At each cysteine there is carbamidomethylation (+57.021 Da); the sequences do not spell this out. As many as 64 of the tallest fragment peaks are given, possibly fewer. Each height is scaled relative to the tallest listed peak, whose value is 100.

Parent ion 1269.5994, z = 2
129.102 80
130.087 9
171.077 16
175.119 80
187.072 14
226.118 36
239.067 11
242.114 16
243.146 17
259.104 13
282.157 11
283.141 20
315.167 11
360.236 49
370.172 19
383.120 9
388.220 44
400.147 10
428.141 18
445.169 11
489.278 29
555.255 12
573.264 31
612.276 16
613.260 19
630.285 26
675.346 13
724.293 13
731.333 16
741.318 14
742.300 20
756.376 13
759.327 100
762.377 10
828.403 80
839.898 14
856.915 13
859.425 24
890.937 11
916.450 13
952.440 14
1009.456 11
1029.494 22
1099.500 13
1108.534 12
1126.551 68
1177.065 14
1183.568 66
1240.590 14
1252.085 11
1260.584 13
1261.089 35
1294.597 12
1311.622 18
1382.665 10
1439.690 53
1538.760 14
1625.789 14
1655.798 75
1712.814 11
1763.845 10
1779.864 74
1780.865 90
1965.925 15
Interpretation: GESGNKGEPGSVGAQGPP[Oxidation]GPSGEEGKR
Probability: 0.90
Precursor error: +3.9 ppm | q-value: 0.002 | Source protein: Collagen alpha-2(I) chain (Col1a2, Q01149) | Residues: 361-387 | Species: Mus musculus | Observed mass: 2537.184 Da
Matched peaks:
  171.077 int(P[Oxidation]G)
  175.119 y1
  187.072 b2
  242.114 int(PGS)
  243.146 int(NK)
  259.104 int(SGN)
  283.141 int(QGP)
  315.167 int(KGE)
  360.236 y3
  428.141 b5-NH3
  445.169 b5
  489.278 y4
  555.255 b6-H2O
  573.264 b6
  612.276 b7-H2O
  613.260 b7-NH3
  630.285 b7
  675.346 y6
  731.333 a8
  741.318 b8-H2O
  742.300 b8-NH3
  759.327 b8
  762.377 y7
  859.425 y8
  916.450 y9
  1029.494 y10
  1099.500 b12
  1108.534 y11-H2O
  1126.551 y11
  1183.568 y12
  1260.584 precursor-H2O(2+)
  1261.089 precursor-NH3(2+)
  1294.597 y13-NH3
  1311.622 y13
  1382.665 y14
  1439.690 y15
  1538.760 y16
  1625.789 y17
  1779.864 y19
  1780.865 y19 iso1
  1965.925 y21

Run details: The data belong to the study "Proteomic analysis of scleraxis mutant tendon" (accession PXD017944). The sample was prepared from Mus musculus. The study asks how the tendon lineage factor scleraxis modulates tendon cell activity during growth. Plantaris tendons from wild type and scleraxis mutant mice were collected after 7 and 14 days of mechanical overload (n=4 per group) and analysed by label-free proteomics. Plantaris tendon proteins extracted with 4 M guanidine-HCl; soluble fraction digested with trypsin on StrataClean resin after DTT reduction and iodoacetamide alkylation; nano LC-MS/MS on Ultimate 3000 coupled to Q Exactive. The sample: material: plantaris tendon; genotype: scleraxis mutant; treatment: mechanical overload; time: 7 days overload; extract: 4 M guanidine-HCl soluble fraction. The peptides result from digestion with trypsin. Spectra were acquired on Q Exactive.